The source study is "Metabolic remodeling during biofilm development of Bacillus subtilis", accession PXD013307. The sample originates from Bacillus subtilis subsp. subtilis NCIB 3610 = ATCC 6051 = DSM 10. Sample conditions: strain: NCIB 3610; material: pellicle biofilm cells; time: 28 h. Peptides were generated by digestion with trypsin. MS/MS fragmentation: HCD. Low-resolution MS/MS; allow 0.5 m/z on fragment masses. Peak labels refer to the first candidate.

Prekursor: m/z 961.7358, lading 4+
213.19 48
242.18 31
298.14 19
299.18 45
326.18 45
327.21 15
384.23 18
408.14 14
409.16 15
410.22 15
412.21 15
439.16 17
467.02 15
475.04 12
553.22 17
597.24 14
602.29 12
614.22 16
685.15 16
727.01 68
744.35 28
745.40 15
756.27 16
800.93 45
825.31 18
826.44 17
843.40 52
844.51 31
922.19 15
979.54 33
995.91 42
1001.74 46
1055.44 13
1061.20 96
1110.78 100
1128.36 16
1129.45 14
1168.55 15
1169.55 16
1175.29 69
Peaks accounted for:
y3 +YAR	409.16
y5 +FE	685.15
y6 +A	756.27
y9 +NEE	1128.36
y12++ +PVK	727.01
b2 +IQ	242.18
b3 +G	299.18
b4 +I	412.21
b7 +GAG	597.24
b8 +F	744.35
b9 +V	843.40
b11 +PD	1055.44
b12 +I	1168.55
b9-H2O	825.31
a4	384.23
b8 13C	745.40
b9 13C	844.51
y9 13C	1129.45
Best match: IQGIGAGFVPDILNTEVYDEIFPVKNEEAFEYAR
Certainty: 0.90
Modified residues: none
Elemental formula: C177H263N41O55
Monoisotopic mass: 3842.9043 Da
Intensity explained: 38%
Bond coverage: 13 of 33
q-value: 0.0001
Protein: Cysteine synthase (cysK, P37887)
Residues: 221-254
Observed mass: 3842.914 Da
Order not shown by the fragments: I1-Q2, G5-G7, P10-D11, L13-F22, P23-K25, N26-E28, F30-E31, Y32-R34